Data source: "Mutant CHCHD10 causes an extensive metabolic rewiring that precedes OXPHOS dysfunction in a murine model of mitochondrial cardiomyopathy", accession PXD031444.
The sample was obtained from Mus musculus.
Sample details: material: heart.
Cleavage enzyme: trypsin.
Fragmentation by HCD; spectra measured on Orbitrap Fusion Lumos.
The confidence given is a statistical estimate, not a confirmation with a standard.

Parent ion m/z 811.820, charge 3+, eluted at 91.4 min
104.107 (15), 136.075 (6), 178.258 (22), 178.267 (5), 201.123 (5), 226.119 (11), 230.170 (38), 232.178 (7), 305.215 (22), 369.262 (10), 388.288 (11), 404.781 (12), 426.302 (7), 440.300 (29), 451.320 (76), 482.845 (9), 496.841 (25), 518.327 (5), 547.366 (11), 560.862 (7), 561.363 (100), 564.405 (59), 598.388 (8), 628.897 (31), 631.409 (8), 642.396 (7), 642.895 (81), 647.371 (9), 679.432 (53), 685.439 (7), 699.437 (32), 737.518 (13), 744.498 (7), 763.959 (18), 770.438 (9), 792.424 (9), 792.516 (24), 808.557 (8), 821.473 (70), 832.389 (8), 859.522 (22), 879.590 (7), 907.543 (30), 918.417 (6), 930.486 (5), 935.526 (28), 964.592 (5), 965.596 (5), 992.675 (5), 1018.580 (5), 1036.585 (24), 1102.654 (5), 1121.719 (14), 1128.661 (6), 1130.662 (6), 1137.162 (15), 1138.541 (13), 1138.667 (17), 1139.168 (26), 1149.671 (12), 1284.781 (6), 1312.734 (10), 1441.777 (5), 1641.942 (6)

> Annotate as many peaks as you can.
451.320 → y1
564.405 → y2
679.432 → y3
792.516 → y4
907.543 → y5
1036.585 → y6
1149.671 → y7
1312.734 → y8
1441.777 → y9
737.518 → b1
369.262 → b1²⁺
808.557 → b2
404.781 → b2²⁺
879.590 → b3
440.300 → b3²⁺
992.675 → b4
496.841 → b4²⁺
1121.719 → b5
561.363 → b5²⁺
1284.781 → b6
642.895 → b6²⁺
699.437 → b7²⁺
763.959 → b8²⁺
1641.942 → b9
821.473 → b9²⁺
935.526 → b11²⁺
1018.580 → y6-H2O
136.075 → immonium Y
305.215 → cleaved tag

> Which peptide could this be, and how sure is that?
{"(tmtpro)-K(tmtpro)AALEYLEDIDLK(tmtpro)": "99%"}

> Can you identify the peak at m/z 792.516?
The ion at m/z 792.516 is y4, corresponding to the last 4 residues (IDLK), charge 1+.

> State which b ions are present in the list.
b1, b2, b3, b4, b5, b6, b7, b8, b9 and b11.